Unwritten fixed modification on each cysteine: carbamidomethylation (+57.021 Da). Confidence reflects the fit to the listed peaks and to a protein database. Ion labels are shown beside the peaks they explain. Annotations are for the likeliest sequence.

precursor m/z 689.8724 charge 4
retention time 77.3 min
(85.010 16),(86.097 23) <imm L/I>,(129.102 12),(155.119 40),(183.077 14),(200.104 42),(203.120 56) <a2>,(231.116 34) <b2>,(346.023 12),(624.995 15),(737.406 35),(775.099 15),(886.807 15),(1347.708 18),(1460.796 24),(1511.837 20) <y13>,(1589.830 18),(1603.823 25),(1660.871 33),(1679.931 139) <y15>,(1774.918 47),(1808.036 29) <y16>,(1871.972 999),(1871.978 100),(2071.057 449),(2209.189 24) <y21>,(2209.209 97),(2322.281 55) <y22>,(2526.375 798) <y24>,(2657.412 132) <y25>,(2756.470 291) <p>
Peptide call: VMGFIGGTADKPAPITDKEAEAILRR [90%]
Molecular formula: C121H202N34O37S | Error: -3.1 ppm | Intensity explained: 44% | From protein: Transcription termination/antitermination protein NusG (nusG, A0ACD4XRN2) | Position in protein: 85-110 | Taxon: Pseudomonas fluorescens | Observed mass: 2755.460 Da

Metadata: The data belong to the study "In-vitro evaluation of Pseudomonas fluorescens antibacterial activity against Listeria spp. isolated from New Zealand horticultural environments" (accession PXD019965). Taxonomy: Pseudomonas fluorescens. Pseudomonas fluorescens isolates from an apple packhouse that inhibit Listeria on solid media were profiled by whole-cell lysate proteomics to compare secretion system proteins, especially the type VI secretion system, among strains. Four strains were analysed. Conditions of this sample: material: cells; medium: BHI broth; time: 24 h growth; extract: whole-cell lysate, tryptic digest. Proteins were subjected to digestion with trypsin. Run on TripleTOF 6600.